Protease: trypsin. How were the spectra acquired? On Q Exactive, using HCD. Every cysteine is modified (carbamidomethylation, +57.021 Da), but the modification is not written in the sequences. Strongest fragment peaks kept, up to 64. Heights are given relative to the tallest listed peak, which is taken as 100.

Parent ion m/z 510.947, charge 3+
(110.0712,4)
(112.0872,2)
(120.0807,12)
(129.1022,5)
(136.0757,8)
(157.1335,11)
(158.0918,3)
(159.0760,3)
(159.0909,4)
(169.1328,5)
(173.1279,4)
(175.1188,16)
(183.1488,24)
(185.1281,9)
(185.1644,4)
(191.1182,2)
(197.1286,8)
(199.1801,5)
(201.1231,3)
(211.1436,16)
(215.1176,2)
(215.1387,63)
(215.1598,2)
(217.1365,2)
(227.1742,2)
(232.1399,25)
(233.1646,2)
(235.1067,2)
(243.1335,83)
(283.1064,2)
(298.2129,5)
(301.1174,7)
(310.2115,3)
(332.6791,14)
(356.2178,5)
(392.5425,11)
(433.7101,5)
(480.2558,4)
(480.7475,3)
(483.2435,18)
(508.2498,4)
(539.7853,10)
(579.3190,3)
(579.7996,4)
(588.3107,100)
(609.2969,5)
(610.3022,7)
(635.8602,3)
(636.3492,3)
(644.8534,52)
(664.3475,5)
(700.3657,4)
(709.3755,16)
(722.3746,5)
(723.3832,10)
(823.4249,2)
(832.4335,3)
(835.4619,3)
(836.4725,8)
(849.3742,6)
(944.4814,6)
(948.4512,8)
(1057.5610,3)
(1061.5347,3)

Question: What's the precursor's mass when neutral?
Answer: In daltons, 1529.819, from (m/z − 1.00728) × 3.

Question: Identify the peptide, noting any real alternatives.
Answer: LELPIVSDRFEGR
Confidence in the match: 0.99
Could also be: none found

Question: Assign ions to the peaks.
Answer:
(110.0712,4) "unassigned"
(112.0872,2) "immonium R-NH3"
(120.0807,12) "immonium F"
(129.1022,5) "unassigned"
(136.0757,8) "unassigned"
(157.1335,11) "unassigned"
(158.0918,3) "y1-NH3"
(159.0760,3) "unassigned"
(159.0909,4) "unassigned"
(169.1328,5) "unassigned"
(173.1279,4) "unassigned"
(175.1188,16) "y1"
(183.1488,24) "internal-LP-CO"
(185.1281,9) "unassigned"
(185.1644,4) "unassigned"
(191.1182,2) "unassigned"
(197.1286,8) "unassigned"
(199.1801,5) "unassigned"
(201.1231,3) "unassigned"
(211.1436,16) "internal-LP"
(215.1176,2) "unassigned"
(215.1387,63) "a2"
(215.1598,2) "unassigned"
(217.1365,2) "unassigned"
(227.1742,2) "unassigned"
(232.1399,25) "y2"
(233.1646,2) "unassigned"
(235.1067,2) "unassigned"
(243.1335,83) "b2"
(283.1064,2) "unassigned"
(298.2129,5) "unassigned"
(301.1174,7) "unassigned"
(310.2115,3) "internal-PIV"
(332.6791,14) "y5²⁺"
(356.2178,5) "b3"
(392.5425,11) "y10³⁺"
(433.7101,5) "y7²⁺"
(480.2558,4) "unassigned"
(480.7475,3) "unassigned"
(483.2435,18) "y8²⁺"
(508.2498,4) "y4"
(539.7853,10) "y9²⁺"
(579.3190,3) "unassigned"
(579.7996,4) "y10-NH3²⁺"
(588.3107,100) "y10²⁺"
(609.2969,5) "unassigned"
(610.3022,7) "unassigned"
(635.8602,3) "unassigned"
(636.3492,3) "unassigned"
(644.8534,52) "y11²⁺"
(664.3475,5) "y5"
(700.3657,4) "y12-H2O²⁺"
(709.3755,16) "y12²⁺"
(722.3746,5) "unassigned"
(723.3832,10) "unassigned"
(823.4249,2) "unassigned"
(832.4335,3) "unassigned"
(835.4619,3) "unassigned"
(836.4725,8) "unassigned"
(849.3742,6) "unassigned"
(944.4814,6) "unassigned"
(948.4512,8) "y8-NH3"
(1057.5610,3) "unassigned"
(1061.5347,3) "y9-NH3"